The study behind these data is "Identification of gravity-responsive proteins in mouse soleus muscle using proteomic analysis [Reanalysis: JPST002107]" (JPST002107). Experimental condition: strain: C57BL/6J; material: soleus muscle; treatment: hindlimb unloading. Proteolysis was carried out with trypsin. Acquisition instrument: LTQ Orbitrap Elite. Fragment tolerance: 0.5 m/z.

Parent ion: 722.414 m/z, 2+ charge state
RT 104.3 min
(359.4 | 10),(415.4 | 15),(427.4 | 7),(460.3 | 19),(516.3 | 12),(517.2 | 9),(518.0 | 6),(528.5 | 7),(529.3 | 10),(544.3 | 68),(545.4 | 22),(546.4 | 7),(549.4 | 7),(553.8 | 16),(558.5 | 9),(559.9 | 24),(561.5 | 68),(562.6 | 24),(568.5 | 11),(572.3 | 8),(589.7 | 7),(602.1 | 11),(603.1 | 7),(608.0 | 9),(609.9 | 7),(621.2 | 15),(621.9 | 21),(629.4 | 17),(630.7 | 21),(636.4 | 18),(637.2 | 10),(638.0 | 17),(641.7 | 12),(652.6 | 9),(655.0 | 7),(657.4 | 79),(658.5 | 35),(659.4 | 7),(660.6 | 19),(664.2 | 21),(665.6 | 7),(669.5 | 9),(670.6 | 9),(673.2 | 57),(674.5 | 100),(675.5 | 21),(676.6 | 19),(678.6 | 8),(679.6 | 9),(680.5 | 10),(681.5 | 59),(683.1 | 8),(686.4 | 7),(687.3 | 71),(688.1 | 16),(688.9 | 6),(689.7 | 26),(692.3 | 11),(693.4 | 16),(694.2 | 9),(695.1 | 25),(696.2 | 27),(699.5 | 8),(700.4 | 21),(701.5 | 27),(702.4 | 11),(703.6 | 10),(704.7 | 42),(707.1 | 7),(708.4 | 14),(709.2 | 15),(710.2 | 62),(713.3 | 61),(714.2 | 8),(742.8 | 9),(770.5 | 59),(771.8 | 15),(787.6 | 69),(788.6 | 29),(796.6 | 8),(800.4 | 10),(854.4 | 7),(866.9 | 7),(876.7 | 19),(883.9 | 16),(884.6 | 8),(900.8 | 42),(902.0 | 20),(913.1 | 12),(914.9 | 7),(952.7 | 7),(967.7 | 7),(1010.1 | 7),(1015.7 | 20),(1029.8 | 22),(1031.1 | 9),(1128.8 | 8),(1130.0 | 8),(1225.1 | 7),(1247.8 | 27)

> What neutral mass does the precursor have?
The calculation (m/z − 1.00728) × 2 returns 1442.813 Da.

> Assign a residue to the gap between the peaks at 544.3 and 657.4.
Observed difference: 113.1. Matching residue: leucine or isoleucine (L/I). Residue mass: 113.1.

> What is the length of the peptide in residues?
The peptide is 12 residues long.

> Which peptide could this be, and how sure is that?
VEWELLLTTIAR (prob. 99%)

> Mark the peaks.
y3 359.4
y4 460.3
a4 516.3
b4 544.3
b4 M+1 545.4
y5 561.5
y5 M+1 562.6
a5 629.4
b5 657.4
b5 M+1 658.5
y11²⁺ 673.2
y6 674.5
y6 M+1 675.5
precursor-H2O²⁺ 713.3
b6 770.5
y7 787.6
y7 M+1 788.6
y8 900.8
y8 M+1 902.0
y9 1029.8

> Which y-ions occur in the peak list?
y3, y4, y5, y6, y7, y8, y9 and y11.

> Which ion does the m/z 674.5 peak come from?
The ion observed at m/z 674.5 is y6. It represents the last 6 residues (LTTIAR), charge 1+.

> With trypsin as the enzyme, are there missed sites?
No missed cleavages.